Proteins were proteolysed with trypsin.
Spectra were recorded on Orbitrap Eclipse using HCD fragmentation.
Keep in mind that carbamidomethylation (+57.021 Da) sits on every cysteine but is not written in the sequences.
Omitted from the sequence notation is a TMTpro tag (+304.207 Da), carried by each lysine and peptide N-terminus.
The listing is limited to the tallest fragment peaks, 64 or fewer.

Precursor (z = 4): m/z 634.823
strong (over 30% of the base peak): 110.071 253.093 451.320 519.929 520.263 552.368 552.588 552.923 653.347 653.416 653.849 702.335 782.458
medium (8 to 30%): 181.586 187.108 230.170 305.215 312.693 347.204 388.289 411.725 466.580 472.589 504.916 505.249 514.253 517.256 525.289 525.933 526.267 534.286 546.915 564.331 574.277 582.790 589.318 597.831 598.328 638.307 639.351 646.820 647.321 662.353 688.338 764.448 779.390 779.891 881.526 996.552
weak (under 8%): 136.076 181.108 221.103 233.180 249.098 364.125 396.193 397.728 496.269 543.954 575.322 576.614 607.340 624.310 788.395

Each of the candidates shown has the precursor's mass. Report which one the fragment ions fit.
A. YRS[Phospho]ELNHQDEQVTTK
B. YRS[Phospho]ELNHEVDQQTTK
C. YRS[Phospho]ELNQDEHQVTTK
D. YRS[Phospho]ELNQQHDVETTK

Selected: D, YRS[Phospho]ELNQQHDVETTK. How many b and y ions match? 9 for A, 9 for B, 9 for C and 13 for D.

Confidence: very high
Matched peaks: 451.320 = y1 | 552.368 = y2 | 653.416 = y3 | 782.458 = y4 | 881.526 = y5 | 996.552 = y6 | 312.693 = b2++ | 396.193 = b3++ | 517.256 = b5++ | 574.277 = b6++ | 638.307 = b7++ | 702.335 = b8++ | 552.588 = b10+++ | 764.448 = y4-H2O | 347.204 = b3-H3PO4++ | 411.725 = b4-H3PO4++ | 525.289 = b6-H3PO4++ | 589.318 = b7-H3PO4++ | 653.347 = b8-H3PO4++ | 779.390 = b10-H3PO4++ | 253.093 = internal HD | 110.071 = immonium H | 136.076 = immonium Y | 305.215 = cleaved tag | 552.923 = b10+++ 13C | 653.849 = b8-H3PO4++ 13C | 779.891 = b10-H3PO4++ 13C